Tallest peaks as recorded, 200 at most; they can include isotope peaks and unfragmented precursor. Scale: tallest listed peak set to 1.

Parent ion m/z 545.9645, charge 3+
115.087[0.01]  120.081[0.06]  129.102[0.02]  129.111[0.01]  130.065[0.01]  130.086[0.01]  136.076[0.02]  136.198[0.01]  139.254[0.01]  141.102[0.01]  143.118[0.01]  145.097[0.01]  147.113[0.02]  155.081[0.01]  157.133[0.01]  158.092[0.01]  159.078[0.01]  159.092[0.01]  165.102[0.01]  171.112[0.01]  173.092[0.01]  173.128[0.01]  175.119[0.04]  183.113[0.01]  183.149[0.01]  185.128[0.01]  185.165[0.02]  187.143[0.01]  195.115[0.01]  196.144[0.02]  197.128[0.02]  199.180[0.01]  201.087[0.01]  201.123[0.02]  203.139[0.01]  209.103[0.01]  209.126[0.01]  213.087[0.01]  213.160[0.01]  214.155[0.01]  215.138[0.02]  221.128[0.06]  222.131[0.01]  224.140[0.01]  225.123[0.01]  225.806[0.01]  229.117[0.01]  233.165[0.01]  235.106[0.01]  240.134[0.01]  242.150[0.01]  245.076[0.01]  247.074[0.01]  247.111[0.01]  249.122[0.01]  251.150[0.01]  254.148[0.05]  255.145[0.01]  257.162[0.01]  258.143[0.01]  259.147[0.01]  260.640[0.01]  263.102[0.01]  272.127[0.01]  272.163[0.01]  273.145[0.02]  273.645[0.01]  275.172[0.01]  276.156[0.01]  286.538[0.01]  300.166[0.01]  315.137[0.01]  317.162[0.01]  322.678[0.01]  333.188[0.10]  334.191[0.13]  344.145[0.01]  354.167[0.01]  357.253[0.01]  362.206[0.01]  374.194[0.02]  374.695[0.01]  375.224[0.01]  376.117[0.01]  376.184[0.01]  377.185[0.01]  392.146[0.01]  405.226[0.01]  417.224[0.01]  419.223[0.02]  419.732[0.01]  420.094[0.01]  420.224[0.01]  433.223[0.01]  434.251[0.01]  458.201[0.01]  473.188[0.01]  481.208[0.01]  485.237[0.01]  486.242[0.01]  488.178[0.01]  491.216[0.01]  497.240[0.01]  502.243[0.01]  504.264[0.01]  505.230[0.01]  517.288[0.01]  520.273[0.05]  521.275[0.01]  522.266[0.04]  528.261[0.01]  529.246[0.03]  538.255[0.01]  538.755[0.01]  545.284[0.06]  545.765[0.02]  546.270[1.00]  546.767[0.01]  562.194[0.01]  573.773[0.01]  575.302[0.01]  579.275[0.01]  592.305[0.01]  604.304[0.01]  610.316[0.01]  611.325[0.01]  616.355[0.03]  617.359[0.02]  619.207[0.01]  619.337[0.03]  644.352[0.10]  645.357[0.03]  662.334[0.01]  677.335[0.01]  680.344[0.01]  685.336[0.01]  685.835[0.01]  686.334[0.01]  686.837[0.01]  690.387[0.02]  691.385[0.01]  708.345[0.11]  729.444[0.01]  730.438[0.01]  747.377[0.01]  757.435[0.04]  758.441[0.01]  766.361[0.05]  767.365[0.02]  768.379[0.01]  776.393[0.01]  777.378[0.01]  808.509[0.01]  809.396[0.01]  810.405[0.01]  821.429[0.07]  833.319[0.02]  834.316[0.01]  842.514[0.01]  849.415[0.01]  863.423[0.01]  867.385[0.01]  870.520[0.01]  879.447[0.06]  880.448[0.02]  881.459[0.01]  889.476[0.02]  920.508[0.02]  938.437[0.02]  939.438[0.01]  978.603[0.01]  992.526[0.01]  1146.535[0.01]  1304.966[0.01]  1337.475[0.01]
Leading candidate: RPYQVILFDEVEK
Conf.: confident
Chemical formula: C76H118N18O22
Theoretical neutral mass: 1634.8668 Da
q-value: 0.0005
Explained peaks:
644.35: b5+
120.08: imm. F
879.45: y7+
766.36: y6+
757.44: b6+
616.36: a5+
645.36: b5+ isotope
880.45: y7+ isotope
129.10: y1-H2O+
136.08: imm. Y
273.15: b4++
617.36: a5+ isotope
147.11: y1+
767.37: y6+ isotope
258.14: y2-H2O+
504.26: y4+
344.15: internal DEV
992.53: y8+
276.16: y2+
417.22: b3+
392.15: internal FDE
375.22: y3+
729.44: a6+
758.44: b6+ isotope
870.52: b7+
322.68: b5++
130.09: y1-NH3+
505.23: internal LFDE
528.26: b4-NH3+
491.22: internal FDEV
273.65: b4++ isotope
881.46: y7+ 2nd isotope
473.19: internal DEVE
376.18: internal LFD

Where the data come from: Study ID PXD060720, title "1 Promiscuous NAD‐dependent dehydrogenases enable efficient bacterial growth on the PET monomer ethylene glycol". The analysed material came from Paracoccus denitrificans SD1. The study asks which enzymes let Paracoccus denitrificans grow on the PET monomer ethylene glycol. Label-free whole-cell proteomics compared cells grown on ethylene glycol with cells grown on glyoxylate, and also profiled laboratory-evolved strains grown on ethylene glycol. The sample: material: cells. The peptides come from proteins digested with trypsin. Data were collected with HCD fragmentation on Orbitrap Exploris 480.